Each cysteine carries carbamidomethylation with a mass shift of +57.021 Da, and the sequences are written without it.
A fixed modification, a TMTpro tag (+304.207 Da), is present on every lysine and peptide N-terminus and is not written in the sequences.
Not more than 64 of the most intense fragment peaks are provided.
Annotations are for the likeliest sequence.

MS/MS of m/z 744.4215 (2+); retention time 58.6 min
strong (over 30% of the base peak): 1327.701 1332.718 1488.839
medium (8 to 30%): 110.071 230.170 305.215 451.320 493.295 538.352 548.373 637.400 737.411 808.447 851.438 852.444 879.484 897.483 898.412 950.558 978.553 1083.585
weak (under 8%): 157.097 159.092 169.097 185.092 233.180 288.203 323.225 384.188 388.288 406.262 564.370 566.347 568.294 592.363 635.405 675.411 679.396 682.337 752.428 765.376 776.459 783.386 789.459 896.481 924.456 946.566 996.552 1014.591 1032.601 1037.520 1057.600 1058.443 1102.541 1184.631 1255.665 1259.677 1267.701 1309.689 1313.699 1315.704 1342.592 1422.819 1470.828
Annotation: imm W (159.092); intact tag (305.215); b1 (406.262); y1 (451.320); b2 (493.295); a3 (564.370); b3 (592.363); y2 (637.400); b4 (679.396); y3 (752.428); b6 (851.438); y5 (896.481); b7 (1037.520)
Peptide call: TSVSGN(+0.98)WK
Est. probability: 98%
Other candidates: nothing close
Molecular formula: C54[13C]14H108N12[15N]4O20; Bonds covered: 7 of 7; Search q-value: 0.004; Observed mass: 1486.828 Da; Order not shown by the fragments: none

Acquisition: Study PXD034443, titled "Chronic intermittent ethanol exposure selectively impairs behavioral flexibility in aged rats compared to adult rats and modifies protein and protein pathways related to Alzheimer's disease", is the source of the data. Source species: Rattus norvegicus. Experimental condition: material: hippocampus; time: young adult (8 weeks old at start); tmt mix: ethanol gavage and water gavage rats; fraction: 5. The proteins had been digested by trypsin. For these measurements the instrument was Q Exactive HF.